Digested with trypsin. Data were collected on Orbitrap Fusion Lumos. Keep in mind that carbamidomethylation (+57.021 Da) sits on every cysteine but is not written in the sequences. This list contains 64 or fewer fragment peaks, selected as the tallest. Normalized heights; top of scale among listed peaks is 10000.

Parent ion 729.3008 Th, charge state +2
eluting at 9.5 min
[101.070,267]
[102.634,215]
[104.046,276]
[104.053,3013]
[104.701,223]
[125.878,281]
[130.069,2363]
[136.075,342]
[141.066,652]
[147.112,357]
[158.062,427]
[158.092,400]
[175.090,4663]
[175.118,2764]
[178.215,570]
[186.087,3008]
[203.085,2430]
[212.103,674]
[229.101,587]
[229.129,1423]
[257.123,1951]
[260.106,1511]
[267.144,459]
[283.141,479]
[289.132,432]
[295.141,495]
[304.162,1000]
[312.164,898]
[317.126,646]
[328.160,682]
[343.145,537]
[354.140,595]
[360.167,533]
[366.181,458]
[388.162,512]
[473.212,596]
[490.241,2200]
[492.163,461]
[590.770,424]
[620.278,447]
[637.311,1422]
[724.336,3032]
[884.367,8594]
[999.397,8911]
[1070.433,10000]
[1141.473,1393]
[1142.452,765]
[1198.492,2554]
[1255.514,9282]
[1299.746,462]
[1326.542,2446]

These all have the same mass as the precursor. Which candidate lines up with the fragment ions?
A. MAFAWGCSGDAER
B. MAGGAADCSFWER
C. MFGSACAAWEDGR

B = MAGGAADCSFWER. Ion types: b and y; matched: 5 for A, 16 for B and 2 for C.

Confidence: 0.99
What each peak is: [(104.053, "imm(M)"), (158.092, "y(1)-NH3"), (175.090, "a(2)"), (175.118, "y(1)"), (186.087, "AGG internal"), (203.085, "b(2)"), (257.123, "AGGA internal"), (260.106, "b(3)"), (289.132, "a(4)"), (304.162, "y(2)"), (317.126, "b(4)"), (360.167, "a(5)"), (388.162, "b(5)"), (473.212, "y(3)-NH3"), (490.241, "y(3)"), (620.278, "y(4)-NH3"), (637.311, "y(4)"), (724.336, "y(5)"), (884.367, "y(6)"), (999.397, "y(7)"), (1070.433, "y(8)"), (1141.473, "y(9)"), (1198.492, "y(10)"), (1255.514, "y(11)"), (1326.542, "y(12)")]